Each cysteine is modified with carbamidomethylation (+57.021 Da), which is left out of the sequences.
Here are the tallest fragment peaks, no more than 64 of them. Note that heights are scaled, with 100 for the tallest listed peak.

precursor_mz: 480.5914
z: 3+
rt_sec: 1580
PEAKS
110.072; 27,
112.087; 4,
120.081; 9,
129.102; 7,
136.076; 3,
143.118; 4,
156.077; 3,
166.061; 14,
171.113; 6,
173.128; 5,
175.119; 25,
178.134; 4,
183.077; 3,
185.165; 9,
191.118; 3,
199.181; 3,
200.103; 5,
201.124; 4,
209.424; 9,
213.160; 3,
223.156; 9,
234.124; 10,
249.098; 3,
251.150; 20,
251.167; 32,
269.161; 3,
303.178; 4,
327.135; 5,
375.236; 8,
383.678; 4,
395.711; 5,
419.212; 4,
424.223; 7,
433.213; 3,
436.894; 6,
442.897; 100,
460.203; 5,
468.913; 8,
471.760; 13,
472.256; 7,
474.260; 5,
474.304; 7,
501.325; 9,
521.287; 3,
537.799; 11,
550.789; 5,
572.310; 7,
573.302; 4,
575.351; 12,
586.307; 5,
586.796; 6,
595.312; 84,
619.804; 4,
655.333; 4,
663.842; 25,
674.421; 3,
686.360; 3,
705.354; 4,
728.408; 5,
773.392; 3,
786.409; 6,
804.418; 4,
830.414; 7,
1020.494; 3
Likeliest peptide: LHN[Deamidated]RDEVTVSLR, almost certain
Mods: deamidation on N3
Formula: C60H102N20O21
Calculated mass: 1438.7528 Da
Precursor error: -0.3 ppm
Intensity explained: 58%
Backbone bonds with an ion: 8 of 11
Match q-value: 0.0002
From protein: DNA-directed RNA polymerase subunit alpha (rpoA, Q0K645)
Location: 89-100
Species: Cupriavidus necator
Precursor neutral mass: 1438.752 Da
What each peak is: y11 3+ at 442.897, y10 2+ at 595.312, H immonium at 110.072, y11 2+ at 663.842, y1 at 175.119, b2 at 251.150, y5 at 575.351, y9 2+ at 537.799, a2 at 223.156, y3 at 375.236, y4 at 474.304, y10-NH3 2+ at 586.796, y10-H2O 2+ at 586.307, int. VT-CO at 173.128, y11-NH3 2+ at 655.333, int. VT at 201.124, b6 2+ at 383.678, R-NH3 immonium at 112.087, y6 at 674.421, b7 2+ at 433.213

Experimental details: Sample source (organism): Cupriavidus necator H16. Experimental condition: strain: H16 (DSM 428); genome: GCA_000009285.2; material: whole cells; setting: chemostat steady state; medium: minimal medium, ammonium limitation (fructose carbon source); dilution rate: 0.20 per hour. Enzyme: trypsin. Run on Q Exactive HF, fragmented with HCD.